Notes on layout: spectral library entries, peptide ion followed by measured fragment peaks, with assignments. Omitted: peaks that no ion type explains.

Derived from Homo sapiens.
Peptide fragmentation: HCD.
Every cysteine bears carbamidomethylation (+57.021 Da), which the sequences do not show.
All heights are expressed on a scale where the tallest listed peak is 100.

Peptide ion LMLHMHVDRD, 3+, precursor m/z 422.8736
110.0714 [47.7] H immonium
217.1366 [74.1] a_2+
245.1321 [17.1] b_2+
290.1448 [22.6] y_2+
321.1535 [10.8] y_5++
382.1905 [49.5] b_6++
386.6744 [13.8] y_6++
405.1739 [21.6] y_3+
455.2021 [99.3] y_7++
504.2412 [28.4] y_4+
511.7445 [62.6] y_8++
577.2640 [61.2] y_9++
641.2990 [100.0] y_5+
772.3392 [98.4] y_6+
909.3990 [12.8] y_7+
Certainty: 0.99

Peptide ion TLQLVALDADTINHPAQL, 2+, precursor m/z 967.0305
110.0720 [6.4] H immonium
187.1449 [31.2] a_2+
197.1291 [7.3] b_2-H2O+
215.1400 [31.7] b_2+
235.1200 [6.1] int. HP
242.1509 [42.6] y_2-H2O+
297.1572 [6.4] int. PAQ
325.1890 [10.0] b_3-H2O+
341.2198 [20.0] int. QLV
343.1990 [100.0] b_3+
355.2355 [7.0] int. LQL
412.2584 [7.0] int. QLVA
438.2734 [17.6] b_4-H2O+
456.2833 [74.9] b_4+
537.3411 [20.1] b_5-H2O+
555.3530 [27.8] b_5+
565.3113 [17.1] y_5+
608.3802 [18.2] b_6-H2O+
626.3901 [25.4] b_6+
679.3553 [27.7] y_6+
739.4755 [9.0] b_7+
792.4405 [9.8] y_7+
893.4886 [22.6] y_8+
1008.5173 [19.1] y_9+
1079.5527 [33.6] y_10+
1176.5680 [8.4] y_11-H2O+
1177.5630 [12.2] y_11-NH3+
1194.5807 [70.5] y_11+
1290.6371 [6.3] y_12-NH3+
1307.6637 [49.5] y_12+
1360.6973 [6.8] y_13-H2O+
1361.6823 [10.3] y_13-NH3+
1378.7040 [93.0] y_13+
1477.7704 [33.3] y_14+
1590.8582 [12.9] y_15+
Certainty: 0.99

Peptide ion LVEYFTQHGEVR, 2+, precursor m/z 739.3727
110.0715 [41.0] H immonium
120.0811 [22.1] F immonium
136.0758 [27.7] Y immonium
175.1193 [39.4] y_1+
185.1649 [100.0] a_2+
213.1600 [67.6] b_2+
274.1873 [41.5] y_2+
342.2016 [26.9] b_3+
460.2515 [33.1] y_4+
487.2457 [9.2] y_8++
505.2601 [7.4] b_4+
568.7787 [12.5] y_9++
597.3069 [39.9] y_5+
624.2938 [33.3] y_10-H2O++
633.2946 [31.5] y_10++
682.8328 [10.5] y_11++
725.3691 [28.8] y_6+
730.3710 [11.1] precursor-H2O++
730.8655 [24.9] precursor-NH3++
826.4103 [74.5] y_7+
973.4875 [61.3] y_8+
1136.5474 [43.9] y_9+
1265.5878 [62.1] y_10+
Certainty: 0.99

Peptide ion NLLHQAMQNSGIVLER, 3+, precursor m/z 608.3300
110.0721 [13.6] H immonium
175.1200 [39.8] y_1+
185.1663 [12.5] int. IV-CO
199.1813 [22.0] int. LL-CO
200.1404 [27.1] a_2+
202.0840 [6.3] int. NS
213.1610 [11.2] int. IV
227.1770 [10.7] int. LL
228.1349 [11.2] b_2+
251.1521 [5.1] int. LH
266.1259 [6.7] int. HQ
287.1350 [4.3] y_2-NH3+
304.1641 [15.6] y_2+
417.2484 [38.6] y_3+
478.2816 [11.4] b_4+
499.2873 [4.8] y_4-NH3+
516.3172 [100.0] y_4+
606.3409 [14.5] b_5+
629.4011 [22.7] y_5+
660.3471 [3.7] b_6-NH3+
677.3786 [26.0] b_6+
686.4238 [64.0] y_6+
755.4424 [3.7] y_7-H2O+
773.4544 [29.7] y_7+
808.4174 [14.9] b_7+
869.4839 [6.6] y_8-H2O+
870.4695 [6.7] y_8-NH3+
887.5078 [21.8] y_8+
Certainty: 0.99